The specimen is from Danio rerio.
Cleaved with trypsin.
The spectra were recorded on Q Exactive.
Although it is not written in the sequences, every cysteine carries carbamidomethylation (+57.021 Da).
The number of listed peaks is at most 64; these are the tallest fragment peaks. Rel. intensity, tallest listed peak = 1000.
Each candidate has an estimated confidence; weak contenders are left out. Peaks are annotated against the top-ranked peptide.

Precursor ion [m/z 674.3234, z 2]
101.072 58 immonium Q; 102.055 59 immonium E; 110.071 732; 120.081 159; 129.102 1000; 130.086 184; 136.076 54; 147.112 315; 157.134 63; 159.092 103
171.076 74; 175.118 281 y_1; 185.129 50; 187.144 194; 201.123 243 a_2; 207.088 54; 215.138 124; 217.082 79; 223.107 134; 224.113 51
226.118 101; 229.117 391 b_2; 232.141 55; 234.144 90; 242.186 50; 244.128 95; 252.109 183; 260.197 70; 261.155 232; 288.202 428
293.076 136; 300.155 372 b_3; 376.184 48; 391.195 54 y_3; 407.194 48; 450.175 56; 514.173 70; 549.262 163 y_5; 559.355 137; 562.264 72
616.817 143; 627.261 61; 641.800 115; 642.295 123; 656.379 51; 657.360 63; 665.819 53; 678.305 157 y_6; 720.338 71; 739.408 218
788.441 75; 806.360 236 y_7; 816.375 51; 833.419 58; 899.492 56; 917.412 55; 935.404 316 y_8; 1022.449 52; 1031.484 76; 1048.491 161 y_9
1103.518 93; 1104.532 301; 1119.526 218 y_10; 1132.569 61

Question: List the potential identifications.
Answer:
  VEALEQESASER (almost certain)